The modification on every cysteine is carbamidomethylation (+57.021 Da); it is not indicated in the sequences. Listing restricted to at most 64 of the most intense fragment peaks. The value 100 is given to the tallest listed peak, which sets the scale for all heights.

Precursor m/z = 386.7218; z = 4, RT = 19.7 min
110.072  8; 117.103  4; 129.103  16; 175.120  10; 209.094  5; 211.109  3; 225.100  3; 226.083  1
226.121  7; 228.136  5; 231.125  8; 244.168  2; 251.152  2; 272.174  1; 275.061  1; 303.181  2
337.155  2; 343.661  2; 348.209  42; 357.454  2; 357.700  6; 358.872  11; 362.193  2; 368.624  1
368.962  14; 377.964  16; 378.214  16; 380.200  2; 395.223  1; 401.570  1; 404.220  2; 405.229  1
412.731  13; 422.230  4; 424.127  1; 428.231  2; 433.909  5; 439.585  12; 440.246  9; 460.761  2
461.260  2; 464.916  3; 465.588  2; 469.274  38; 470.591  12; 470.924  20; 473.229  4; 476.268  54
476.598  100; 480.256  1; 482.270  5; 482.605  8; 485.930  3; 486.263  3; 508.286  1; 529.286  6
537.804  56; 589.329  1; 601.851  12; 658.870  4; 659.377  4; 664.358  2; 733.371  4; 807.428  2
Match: VQNKHLEVRHQR, probability 99%
PTMs: none
Precursor error: +5.8 ppm
Backbone bonds with an ion: 9 of 11
Protein match: Protein VAC14 homolog (VAC14, Q08AM6)
Location: 758-769
Protein's organism: Homo sapiens
Explained peaks:
110.072  8 imm. H; 117.103  4 none; 129.103  16 none; 175.120  10 y(1); 209.094  5 none; 211.109  3 b(2)-NH3; 225.100  3 none; 226.083  1 none
226.121  7 none; 228.136  5 b(2); 231.125  8 none; 244.168  2 none; 251.152  2 none; 272.174  1 none; 275.061  1 none; 303.181  2 y(2)
337.155  2 none; 343.661  2 none; 348.209  42 y(5)²⁺; 357.454  2 none; 357.700  6 none; 358.872  11 y(8)³⁺; 362.193  2 none; 368.624  1 none
368.962  14 none; 377.964  16 none; 378.214  16 none; 380.200  2 none; 395.223  1 none; 401.570  1 y(9)³⁺; 404.220  2 y(6)-NH3²⁺; 405.229  1 none
412.731  13 y(6)²⁺; 422.230  4 y(3)-H2O; 424.127  1 none; 428.231  2 none; 433.909  5 none; 439.585  12 y(10)³⁺; 440.246  9 none; 460.761  2 y(7)-NH3²⁺
461.260  2 y(7)-NH3²⁺ 13C; 464.916  3 none; 465.588  2 none; 469.274  38 y(7)²⁺; 470.591  12 none; 470.924  20 none; 473.229  4 none; 476.268  54 none
476.598  100 none; 480.256  1 none; 482.270  5 y(11)³⁺; 482.605  8 y(11)³⁺ 13C; 485.930  3 none; 486.263  3 none; 508.286  1 none; 529.286  6 y(8)-NH3²⁺
537.804  56 y(8)²⁺; 589.329  1 b(5)-H2O; 601.851  12 y(9)²⁺; 658.870  4 y(10)²⁺; 659.377  4 y(10)²⁺ 13C; 664.358  2 none; 733.371  4 none; 807.428  2 y(6)-NH3

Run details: The material is from Homo sapiens. Digestion was done with trypsin. The peptide ions were fragmented by HCD.